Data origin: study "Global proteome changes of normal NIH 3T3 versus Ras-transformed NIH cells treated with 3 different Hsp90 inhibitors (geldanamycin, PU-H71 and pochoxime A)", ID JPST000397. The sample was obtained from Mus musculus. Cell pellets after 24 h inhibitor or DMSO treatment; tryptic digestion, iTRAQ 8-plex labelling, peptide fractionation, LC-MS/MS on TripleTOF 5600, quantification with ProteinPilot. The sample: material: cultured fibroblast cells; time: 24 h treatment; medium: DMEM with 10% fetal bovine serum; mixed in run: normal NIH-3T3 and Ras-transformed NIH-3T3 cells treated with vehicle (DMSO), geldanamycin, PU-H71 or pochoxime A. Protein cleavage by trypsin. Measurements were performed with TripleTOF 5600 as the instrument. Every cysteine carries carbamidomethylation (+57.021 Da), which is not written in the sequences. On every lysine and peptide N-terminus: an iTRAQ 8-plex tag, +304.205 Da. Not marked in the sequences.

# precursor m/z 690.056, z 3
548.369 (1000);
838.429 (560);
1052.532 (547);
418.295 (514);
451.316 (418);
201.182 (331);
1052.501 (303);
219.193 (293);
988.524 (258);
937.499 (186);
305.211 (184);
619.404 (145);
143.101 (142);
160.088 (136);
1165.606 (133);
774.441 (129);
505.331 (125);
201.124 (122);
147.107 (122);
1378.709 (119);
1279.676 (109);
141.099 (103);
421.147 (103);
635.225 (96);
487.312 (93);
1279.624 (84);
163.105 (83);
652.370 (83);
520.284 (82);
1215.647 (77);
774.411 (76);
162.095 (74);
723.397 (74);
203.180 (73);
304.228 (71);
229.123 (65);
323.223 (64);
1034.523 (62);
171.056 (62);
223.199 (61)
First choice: ISM[Oxidation]ADVDLNVAAPK 0.99
Modifications: oxidation on M3 | Chemical formula: C76[13C]14H154N22[15N]2O28S | Calculated mass: 2067.1496 Da | Bond coverage: 13 of 13 | Taxon: Mus musculus | Neutral mass: 2067.146 Da | Residues the ladder does not order: none
Marked peaks: 451.316 -> y1, 548.369 -> y2, 619.404 -> y3, 418.295 -> b1, 505.331 -> b2, 652.370 -> b3, 723.397 -> b4, 838.429 -> b5, 937.499 -> b6, 1052.532 -> b7, 1165.606 -> b8, 1279.676 -> b9, 1378.709 -> b10, 487.312 -> b2-H2O, 988.524 -> b7-CH4SO, 1034.523 -> b7-H2O, 1215.647 -> b9-CH4SO, 305.211 -> cleaved tag